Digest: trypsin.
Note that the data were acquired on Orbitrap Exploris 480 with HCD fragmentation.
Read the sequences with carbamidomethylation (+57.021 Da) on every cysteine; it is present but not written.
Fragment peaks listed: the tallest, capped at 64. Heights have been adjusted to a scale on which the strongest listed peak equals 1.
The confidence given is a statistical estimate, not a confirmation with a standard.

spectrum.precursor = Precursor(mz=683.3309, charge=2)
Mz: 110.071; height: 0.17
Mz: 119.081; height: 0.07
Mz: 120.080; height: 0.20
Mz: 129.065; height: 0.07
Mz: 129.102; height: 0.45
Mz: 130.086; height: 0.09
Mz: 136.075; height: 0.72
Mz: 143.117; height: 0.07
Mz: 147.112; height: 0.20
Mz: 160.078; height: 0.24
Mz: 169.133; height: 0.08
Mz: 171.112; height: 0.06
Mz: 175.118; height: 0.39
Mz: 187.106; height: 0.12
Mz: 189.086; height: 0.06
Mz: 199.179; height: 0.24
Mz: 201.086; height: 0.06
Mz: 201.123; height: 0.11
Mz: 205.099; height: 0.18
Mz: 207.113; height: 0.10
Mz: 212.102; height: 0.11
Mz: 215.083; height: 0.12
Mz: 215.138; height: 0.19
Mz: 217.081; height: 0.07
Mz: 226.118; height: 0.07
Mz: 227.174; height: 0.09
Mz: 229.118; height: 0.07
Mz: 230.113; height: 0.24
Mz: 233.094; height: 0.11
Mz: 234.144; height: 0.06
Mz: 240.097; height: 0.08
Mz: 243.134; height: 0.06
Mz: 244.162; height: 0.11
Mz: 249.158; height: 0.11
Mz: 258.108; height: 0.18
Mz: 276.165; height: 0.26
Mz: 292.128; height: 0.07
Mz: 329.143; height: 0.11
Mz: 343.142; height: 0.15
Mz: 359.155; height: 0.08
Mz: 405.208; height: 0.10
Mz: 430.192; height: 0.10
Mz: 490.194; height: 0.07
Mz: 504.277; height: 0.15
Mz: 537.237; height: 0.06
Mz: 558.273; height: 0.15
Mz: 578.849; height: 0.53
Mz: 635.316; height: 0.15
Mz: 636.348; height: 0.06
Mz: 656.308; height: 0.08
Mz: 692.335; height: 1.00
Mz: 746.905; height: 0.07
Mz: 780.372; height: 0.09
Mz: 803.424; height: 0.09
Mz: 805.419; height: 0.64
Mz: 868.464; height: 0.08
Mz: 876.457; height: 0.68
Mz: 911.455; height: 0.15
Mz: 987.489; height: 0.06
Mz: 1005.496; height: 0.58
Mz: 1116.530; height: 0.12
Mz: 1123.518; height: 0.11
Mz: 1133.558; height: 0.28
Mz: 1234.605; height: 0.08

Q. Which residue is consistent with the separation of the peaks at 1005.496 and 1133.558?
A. The gap amounts to 128.062; the matching residue is glutamine (Q) at residue mass 128.059.

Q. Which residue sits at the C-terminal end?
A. Arginine, symbol R.

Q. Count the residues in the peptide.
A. Number of residues: 12.

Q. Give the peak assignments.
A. 692.34 is y6; 876.46 is y8; 805.42 is y7; 1005.50 is y9; 175.12 is y1; 1133.56 is y10; 276.17 is y2; 230.11 is internal TQ; 205.10 is a2; 258.11 is internal QE; 504.28 is y4; 558.27 is y10-H2O^2; 635.32 is y5; 343.14 is b3-H2O; 1116.53 is y10-NH3; 215.08 is b2-H2O; 233.09 is b2; 329.14 is internal QEA; 201.12 is internal VE-CO; 212.10 is internal TQ-H2O; 430.19 is internal TQEA; 405.21 is y3; 1234.61 is y11; 656.31 is b6-H2O; 240.10 is internal QE-H2O; 359.16 is internal TQE; 490.19 is b4; 143.12 is internal LG-CO; 229.12 is internal VE; 987.49 is y9-H2O; 201.09 is internal EA; 171.11 is internal LG

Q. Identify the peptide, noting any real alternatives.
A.
1. MTQEALGMVETR - very high, 99%

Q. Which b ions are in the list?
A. b2 and b4.